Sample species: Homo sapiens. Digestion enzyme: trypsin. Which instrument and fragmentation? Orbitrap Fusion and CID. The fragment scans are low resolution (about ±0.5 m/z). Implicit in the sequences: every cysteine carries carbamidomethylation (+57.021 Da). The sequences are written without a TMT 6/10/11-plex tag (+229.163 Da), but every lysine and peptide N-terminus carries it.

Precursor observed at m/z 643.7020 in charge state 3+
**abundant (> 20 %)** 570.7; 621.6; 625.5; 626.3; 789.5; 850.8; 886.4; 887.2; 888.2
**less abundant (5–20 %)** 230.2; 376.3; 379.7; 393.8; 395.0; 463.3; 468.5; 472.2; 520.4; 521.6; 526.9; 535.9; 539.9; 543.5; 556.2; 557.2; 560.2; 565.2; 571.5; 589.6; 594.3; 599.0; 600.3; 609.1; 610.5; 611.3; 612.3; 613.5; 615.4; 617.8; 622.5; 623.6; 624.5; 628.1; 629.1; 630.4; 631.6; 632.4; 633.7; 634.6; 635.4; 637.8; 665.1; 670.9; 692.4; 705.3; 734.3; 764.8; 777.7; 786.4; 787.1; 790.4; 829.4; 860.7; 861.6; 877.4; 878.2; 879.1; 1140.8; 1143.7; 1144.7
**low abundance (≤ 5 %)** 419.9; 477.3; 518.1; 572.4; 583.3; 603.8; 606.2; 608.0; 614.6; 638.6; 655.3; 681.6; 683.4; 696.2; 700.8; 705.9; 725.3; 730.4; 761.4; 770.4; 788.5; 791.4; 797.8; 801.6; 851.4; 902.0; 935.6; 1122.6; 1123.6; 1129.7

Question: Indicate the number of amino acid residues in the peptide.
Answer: Number of residues: 16.

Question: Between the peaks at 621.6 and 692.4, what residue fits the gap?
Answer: The gap amounts to 70.8; the matching residue is alanine (A) at residue mass 71.0.

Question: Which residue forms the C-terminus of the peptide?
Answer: K, that is, lysine.

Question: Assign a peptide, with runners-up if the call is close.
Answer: GGQASRPSVAPATGSK [99%]

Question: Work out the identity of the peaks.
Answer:
m/z 376.3: y1
m/z 393.8: b6++
m/z 463.3: y2
m/z 520.4: y3
m/z 521.6: y3 isotope
m/z 543.5: b4
m/z 570.7: b10++
m/z 612.3: b5-H2O
m/z 621.6: y4
m/z 622.5: y4 isotope
m/z 630.4: b5
m/z 637.8: prec-H2O+++
m/z 692.4: y5
m/z 734.3: b14++
m/z 786.4: b6
m/z 789.5: y6
m/z 790.4: y6 isotope
m/z 860.7: y7
m/z 1140.8: b10
m/z 1143.7: y10

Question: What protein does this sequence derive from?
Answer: Coiled-coil domain-containing protein 9B (CCDC9B, Q6ZUT6), residues 312 to 327.

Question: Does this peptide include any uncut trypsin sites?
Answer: Missed sites: 0.

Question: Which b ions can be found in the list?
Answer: b4, b5, b6, b10 and b14.

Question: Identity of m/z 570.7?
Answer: m/z 570.7 represents b10++, namely the first 10 residues (GGQASRPSVA), charge 2+.